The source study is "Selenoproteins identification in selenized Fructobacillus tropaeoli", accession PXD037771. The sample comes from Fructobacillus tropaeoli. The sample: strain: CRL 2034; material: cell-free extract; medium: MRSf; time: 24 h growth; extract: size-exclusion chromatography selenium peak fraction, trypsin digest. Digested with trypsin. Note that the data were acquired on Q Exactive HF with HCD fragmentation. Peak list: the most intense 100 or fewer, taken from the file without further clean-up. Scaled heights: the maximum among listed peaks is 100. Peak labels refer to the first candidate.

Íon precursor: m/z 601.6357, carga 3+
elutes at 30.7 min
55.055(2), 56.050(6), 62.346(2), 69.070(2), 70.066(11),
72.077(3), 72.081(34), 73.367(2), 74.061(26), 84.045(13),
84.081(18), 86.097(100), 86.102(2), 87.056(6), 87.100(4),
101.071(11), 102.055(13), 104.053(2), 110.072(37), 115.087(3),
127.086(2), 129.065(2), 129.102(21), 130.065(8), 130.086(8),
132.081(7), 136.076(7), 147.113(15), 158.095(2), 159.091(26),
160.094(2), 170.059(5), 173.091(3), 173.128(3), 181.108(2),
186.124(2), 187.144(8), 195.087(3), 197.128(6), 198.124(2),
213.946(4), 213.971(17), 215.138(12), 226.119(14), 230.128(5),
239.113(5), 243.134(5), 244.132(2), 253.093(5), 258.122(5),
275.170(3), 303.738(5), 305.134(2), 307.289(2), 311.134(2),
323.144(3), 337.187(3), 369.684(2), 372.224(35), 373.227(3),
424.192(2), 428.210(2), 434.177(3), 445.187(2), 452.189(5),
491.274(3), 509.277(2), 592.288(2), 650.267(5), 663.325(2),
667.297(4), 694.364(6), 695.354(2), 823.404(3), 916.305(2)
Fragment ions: imm. P at 70.066, imm. V at 72.081, y1++ at 74.061, imm. E-H2O at 84.045, imm. K-NH3 at 84.081, imm. L/I at 86.097, imm. N at 87.056, imm. L/I M+1 at 87.100, imm. Q at 101.071, imm. E at 102.055, imm. H at 110.072, y1-H2O at 129.102, y1-NH3 at 130.086, y1 at 147.113, imm. W at 159.091, imm. W M+1 at 160.094, int(AT) at 173.091, int(TI-CO) at 187.144, int(HG) at 195.087, int(TI-H2O) at 197.128, int(PQ-CO) at 198.124, int(TI) at 215.138, int(PQ) at 226.119, a2 at 230.128, int(TH) at 239.113, int(IE) at 243.134, b2 at 258.122, y2 at 275.170, int(NAH) at 323.144, y3 at 372.224, y3 M+1 at 373.227, int(ENAH) at 452.189, y4-H2O at 491.274, y4 at 509.277, b6-NH3 at 650.267, b6 at 667.297, y6 at 694.364, y7 at 823.404
Top hit: WATHGNVTIENAHPQK
Match probability: 99%
Elemental formula: C79H119N25O24
Monoisotopic mass: 1801.8860 Da
Precursor error: -0.4 ppm
Cleavages seen: 8 of 15
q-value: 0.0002